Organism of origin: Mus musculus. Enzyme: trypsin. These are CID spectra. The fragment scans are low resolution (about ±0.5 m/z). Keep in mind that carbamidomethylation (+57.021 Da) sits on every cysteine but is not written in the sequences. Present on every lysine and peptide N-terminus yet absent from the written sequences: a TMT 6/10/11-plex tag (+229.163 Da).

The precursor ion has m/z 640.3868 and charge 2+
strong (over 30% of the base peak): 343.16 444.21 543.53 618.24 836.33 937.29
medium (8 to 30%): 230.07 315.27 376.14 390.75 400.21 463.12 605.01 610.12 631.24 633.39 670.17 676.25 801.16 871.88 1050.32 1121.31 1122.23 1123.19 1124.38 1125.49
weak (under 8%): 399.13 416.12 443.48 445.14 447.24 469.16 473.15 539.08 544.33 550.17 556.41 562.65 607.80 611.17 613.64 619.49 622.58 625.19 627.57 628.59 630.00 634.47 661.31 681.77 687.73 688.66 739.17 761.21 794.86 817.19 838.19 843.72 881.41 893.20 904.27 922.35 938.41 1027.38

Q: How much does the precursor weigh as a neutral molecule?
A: From (m/z − 1.00728) × 2 we get 1278.759 Da.

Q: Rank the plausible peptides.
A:
* ITPEFSK: very strong

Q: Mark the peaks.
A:
- y1, 376.14
- y2, 463.12
- y3, 610.12
- y4, 739.17
- y5, 836.33
- y6, 937.29
- y6²⁺, 469.16
- b1, 343.16
- b2, 444.21
- b4, 670.17
- b5, 817.19
- b6, 904.27
- a1, 315.27
- a2, 416.12
- prec-H2O²⁺, 631.24
- y3 iso1, 611.17
- y6 iso1, 938.41

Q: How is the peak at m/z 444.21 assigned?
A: The ion b2 gives the peak at m/z 444.21; it corresponds to the first 2 residues (IT), charge 1+.

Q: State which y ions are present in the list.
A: y1, y2, y3, y4, y5 and y6.